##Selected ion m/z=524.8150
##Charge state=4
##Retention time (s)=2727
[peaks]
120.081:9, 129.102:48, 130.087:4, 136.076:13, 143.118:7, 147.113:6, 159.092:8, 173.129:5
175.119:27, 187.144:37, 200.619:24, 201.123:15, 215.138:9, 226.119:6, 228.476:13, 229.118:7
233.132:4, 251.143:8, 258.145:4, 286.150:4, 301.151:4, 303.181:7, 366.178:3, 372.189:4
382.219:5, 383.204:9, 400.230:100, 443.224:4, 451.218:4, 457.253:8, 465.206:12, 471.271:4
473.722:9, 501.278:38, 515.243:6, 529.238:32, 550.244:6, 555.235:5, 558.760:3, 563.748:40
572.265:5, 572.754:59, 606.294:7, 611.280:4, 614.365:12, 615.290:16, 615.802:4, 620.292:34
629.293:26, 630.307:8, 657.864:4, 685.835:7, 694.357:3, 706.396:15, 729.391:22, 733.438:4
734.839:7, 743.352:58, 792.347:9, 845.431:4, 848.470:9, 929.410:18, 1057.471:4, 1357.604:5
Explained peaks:
120.08 → imm. F
129.10 → y1-H2O
130.09 → y1-NH3
147.11 → y1
187.14 → a2
200.62 → y4-NH3^2
215.14 → b2
226.12 → PGA internal
400.23 → y4-NH3
471.27 → y14^3
657.86 → y13^2
706.40 → y14^2
848.47 → y8
First choice: TITLKKPPGAQLGFNIRGGK 90%
Modifications: none; Error: +2.0 ppm; Protein match: PDZ domain-containing protein 11 (PDZD11, Q5EBL8); Organism: Homo sapiens; Precursor neutral mass: 2095.231 Da

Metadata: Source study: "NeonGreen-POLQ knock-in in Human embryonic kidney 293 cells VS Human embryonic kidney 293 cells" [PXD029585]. Material from Homo sapiens was analysed. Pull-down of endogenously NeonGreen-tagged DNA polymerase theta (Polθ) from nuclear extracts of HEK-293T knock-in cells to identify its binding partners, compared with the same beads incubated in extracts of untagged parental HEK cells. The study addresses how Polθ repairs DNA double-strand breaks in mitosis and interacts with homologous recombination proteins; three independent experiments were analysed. Experimental condition: strain: HEK-293T; material: nuclear extract; extract: mNeonGreen-Trap immunoprecipitation. Enzymatic digestion was performed using trypsin. Fragmentation: HCD; instrument: Orbitrap Exploris 480.